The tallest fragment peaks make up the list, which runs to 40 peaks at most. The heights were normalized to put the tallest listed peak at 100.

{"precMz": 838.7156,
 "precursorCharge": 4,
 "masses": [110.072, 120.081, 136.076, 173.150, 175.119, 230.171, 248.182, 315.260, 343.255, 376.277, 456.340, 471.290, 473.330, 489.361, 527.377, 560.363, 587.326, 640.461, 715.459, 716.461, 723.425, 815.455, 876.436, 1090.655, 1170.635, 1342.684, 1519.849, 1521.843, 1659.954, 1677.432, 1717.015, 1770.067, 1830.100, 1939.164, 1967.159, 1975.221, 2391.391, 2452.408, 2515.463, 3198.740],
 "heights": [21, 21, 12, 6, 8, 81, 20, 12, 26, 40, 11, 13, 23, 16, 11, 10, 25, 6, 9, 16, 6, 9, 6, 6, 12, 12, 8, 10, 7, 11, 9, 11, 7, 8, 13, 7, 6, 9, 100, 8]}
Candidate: (+229.16)-IVDRIDNDGDGFVTTEELK(+229.16)TWIK(+229.16)
Probability: 90%
Next best: -
Modifications: a TMT 6/10/11-plex tag on the N-terminus, a TMT 6/10/11-plex tag on K19 and a TMT 6/10/11-plex tag on K23; Monoisotopic mass: 3350.8331 Da; Error: +0.1 ppm; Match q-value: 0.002; Protein match: Reticulocalbin-1 (RCN1, Q15293); Protein's organism: Homo sapiens; Measured neutral mass: 3350.833 Da; Residues the ladder does not order: V2-D6, N7-D8, G9-D10, G11-W21
Assignments: 230.17 = intact tag | 376.28 = y_1 | 343.26 = b_1 | 120.08 = immonium F | 489.36 = y_2 | 471.29 = b_6 2+ | 315.26 = a_1 | 1342.68 = b_10 | 1170.64 = b_8

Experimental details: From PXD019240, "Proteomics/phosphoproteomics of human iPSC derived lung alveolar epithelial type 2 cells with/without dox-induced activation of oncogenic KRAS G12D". The sample was sourced from Homo sapiens. Sample conditions: strain: iPSC line with NKX2-1 GFP and SFTPC tdTomato reporters; material: iPSC-derived alveolar epithelial type 2 cells; genotype: doxycycline-inducible KRAS G12D in AAVS1; extract: whole proteome; tmt mix: doxycycline vs vehicle. Enzyme used for proteolysis: trypsin. Instrument | Q Exactive HF-X. Peaks come from MaxQuant's processed lists, in which most multiply charged fragments are given as 1+.